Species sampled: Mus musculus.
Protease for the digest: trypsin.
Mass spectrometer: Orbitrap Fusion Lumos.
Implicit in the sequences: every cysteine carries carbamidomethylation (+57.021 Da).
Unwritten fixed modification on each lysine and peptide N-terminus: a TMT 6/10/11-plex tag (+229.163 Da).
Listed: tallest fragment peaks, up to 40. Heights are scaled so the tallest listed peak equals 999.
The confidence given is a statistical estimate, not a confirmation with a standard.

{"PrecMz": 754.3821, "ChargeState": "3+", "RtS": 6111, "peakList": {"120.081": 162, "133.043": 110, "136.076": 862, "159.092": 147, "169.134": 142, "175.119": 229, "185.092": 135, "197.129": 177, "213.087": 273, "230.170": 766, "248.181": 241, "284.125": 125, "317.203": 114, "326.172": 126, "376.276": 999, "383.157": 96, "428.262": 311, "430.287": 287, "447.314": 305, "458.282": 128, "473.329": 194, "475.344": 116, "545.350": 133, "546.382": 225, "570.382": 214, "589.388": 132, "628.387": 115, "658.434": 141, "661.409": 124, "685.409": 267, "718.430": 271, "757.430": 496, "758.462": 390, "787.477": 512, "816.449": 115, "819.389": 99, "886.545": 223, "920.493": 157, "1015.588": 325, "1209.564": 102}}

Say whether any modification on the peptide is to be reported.
No, nothing to report.

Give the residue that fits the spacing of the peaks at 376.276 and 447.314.
The residue mass of alanine (A) is 71.037, which matches the gap of 71.038.

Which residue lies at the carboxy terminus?
K (lysine).

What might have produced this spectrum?
SLPTEYCEYMPDVAK, very high

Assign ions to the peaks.
imm. C(cam) at 133.04, imm. Y at 136.08, internal PD-28 at 185.09, internal PD at 213.09, whole tag at 230.17, b1 at 317.20, y1 at 376.28, b2 at 430.29, y2 at 447.31, y3 at 546.38, b4 at 628.39, y4 at 661.41, b5 at 757.43, y5 at 758.46, b6 at 920.49, b8 at 1209.56